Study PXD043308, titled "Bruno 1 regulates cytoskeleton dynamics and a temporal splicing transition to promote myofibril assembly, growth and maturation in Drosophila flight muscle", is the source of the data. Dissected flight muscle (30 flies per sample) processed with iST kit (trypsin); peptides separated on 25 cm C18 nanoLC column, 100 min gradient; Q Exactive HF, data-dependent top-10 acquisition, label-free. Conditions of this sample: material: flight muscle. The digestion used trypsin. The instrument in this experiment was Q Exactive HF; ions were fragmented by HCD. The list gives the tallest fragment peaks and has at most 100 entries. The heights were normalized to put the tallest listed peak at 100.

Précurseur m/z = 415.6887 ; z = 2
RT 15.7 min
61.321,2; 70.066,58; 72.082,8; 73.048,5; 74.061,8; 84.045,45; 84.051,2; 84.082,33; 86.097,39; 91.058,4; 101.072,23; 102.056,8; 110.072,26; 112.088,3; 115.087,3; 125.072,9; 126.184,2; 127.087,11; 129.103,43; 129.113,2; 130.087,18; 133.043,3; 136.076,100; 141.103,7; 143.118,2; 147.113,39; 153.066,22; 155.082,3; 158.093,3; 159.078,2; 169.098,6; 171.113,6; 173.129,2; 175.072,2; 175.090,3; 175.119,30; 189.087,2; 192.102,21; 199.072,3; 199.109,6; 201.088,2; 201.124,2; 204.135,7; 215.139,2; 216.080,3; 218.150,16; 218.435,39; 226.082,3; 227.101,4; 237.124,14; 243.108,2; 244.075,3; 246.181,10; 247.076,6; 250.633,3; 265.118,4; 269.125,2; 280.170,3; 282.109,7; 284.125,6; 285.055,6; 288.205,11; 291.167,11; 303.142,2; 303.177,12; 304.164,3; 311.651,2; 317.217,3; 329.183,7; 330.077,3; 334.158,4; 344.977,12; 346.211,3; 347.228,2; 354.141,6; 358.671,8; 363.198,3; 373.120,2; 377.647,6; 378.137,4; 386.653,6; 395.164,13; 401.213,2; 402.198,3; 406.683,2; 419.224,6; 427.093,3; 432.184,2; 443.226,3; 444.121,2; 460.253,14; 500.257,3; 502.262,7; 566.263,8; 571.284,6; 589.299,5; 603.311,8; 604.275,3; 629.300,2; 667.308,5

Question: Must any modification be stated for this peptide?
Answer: Yes. What should be reported: oxidation on M3.

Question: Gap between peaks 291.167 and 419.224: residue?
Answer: The spacing of 128.057 matches glutamine (Q), whose residue mass is 128.059.

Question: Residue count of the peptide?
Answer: Residues: 7.

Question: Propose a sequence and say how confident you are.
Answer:
1. YTM[Oxidation]QSGK, 0.99

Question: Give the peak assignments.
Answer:
mz,ion
136.076,immonium Y
84.045,immonium Q-NH3
129.103,y1-H2O
147.113,y1
84.082,immonium K-NH3
101.072,immonium Q
130.087,y1-NH3
237.124,a2
291.167,y3
603.311,y6-CH4SO
566.263,y5
74.061,immonium T
502.262,y5-CH4SO
204.135,y2
419.224,y4
667.308,y6
265.118,b2
334.158,y6(2+)
402.198,y4-NH3
406.683,prec-H2O(2+)
401.213,y4-H2O

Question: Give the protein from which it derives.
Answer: Adenosylhomocysteinase (Ahcy, Q27580), residues 328 to 334.

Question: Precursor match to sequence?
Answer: -1.4 ppm, based on a calculated m/z of 415.6893.

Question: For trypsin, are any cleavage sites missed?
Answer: Missed cleavages: none.

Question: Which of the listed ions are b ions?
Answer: b2.